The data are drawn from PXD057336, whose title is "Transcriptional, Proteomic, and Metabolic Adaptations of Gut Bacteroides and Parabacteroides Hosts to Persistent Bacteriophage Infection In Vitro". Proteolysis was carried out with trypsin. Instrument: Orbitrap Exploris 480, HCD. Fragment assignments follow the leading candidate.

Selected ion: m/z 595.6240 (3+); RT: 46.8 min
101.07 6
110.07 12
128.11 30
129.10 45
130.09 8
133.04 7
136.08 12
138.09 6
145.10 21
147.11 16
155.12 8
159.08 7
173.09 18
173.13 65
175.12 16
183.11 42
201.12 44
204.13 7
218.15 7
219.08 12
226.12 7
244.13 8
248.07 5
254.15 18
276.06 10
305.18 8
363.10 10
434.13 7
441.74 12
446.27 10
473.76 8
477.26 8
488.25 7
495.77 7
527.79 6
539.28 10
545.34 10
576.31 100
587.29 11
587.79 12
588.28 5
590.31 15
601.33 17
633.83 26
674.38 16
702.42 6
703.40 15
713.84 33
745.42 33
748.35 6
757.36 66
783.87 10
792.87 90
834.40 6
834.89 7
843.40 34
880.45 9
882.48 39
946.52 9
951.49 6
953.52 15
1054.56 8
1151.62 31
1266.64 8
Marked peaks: 576.31 y11++, 792.87 y15++, 757.36 y14++, 173.13 a2, 201.12 b2, 183.11 b2-H2O, 882.48 y8, 843.40 y16++, 745.42 y7, 713.84 y13++, 1151.62 y11, 633.83 y12++, 145.10 internal-TA-CO, 254.15 b3-H2O, 173.09 internal-TA, 674.38 y6, 175.12 y1, 953.52 y9, 110.07 imm. H, 441.74 y8++, 363.10 internal-SC[+57.0215]D, 446.27 y4, 276.06 internal-C[+57.0215]D, 545.34 y5, 783.87 y15-H2O++, 1266.64 y12, 1054.56 y10, 477.26 y9++, 834.89 y16-NH3++, 159.08 internal-AS, 133.04 imm. C(cam), 434.13 internal-ASC[+57.0215]D, 748.35 y14-H2O++, 834.40 y16-H2O++, 527.79 y10++, 248.07 internal-SC[+57.0215]
Likeliest peptide: VTASC[+57.0215]DPTAHAEVSAIR, very high
PTMs: carbamidomethylation on C5
Formula: C73H121N23O27S
Precursor mass error: -1.2 ppm
Explained intensity: 73%
Cleavages seen: 14 of 16
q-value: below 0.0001
Precursor neutral mass: 1783.850 Da
Residues whose order the peaks leave open: S14-I16